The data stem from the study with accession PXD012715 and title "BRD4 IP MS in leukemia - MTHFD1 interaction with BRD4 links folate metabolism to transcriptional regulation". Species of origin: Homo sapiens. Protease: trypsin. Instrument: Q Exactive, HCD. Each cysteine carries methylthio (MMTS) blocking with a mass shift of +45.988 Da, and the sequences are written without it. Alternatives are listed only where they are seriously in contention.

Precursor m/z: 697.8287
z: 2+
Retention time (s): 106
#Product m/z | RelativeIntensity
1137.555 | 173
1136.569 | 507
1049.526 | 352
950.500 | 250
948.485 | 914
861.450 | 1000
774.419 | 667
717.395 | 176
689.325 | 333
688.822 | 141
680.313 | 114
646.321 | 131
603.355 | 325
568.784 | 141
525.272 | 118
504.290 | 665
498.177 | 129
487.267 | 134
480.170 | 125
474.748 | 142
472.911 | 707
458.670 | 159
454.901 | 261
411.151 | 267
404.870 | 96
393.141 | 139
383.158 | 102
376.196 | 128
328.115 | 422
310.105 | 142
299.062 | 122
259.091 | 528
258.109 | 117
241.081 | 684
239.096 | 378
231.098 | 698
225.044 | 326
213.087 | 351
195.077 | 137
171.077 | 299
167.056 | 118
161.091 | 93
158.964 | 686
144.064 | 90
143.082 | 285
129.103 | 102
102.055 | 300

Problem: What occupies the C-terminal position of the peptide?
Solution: Lysine [K].

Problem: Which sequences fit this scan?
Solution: EESTSSGNVSNRK, 99%

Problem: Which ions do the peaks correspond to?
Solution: y8 = 861.450; y9 = 948.485; a2 = 231.098; b2-H2O = 241.081; y7 = 774.419; y4 = 504.290; b2 = 259.091; y11 = 1136.569; b3-H2O = 328.115; y10 = 1049.526; p-NH3 2+ = 689.325; y5 = 603.355; a1 = 102.055; y6 = 717.395; y9 2+ = 474.748; y11 2+ = 568.784; p-H2O 2+ = 688.822; y4-NH3 = 487.267; y10 2+ = 525.272; y1-H2O = 129.103

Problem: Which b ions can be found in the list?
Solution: b2.

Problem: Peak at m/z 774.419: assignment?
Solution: The annotation at m/z 774.419 is y7, which stands for the last 7 residues (GNVSNRK), charge 1+.

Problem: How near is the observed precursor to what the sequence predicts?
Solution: Computed m/z 697.8290, giving -0.4 ppm error.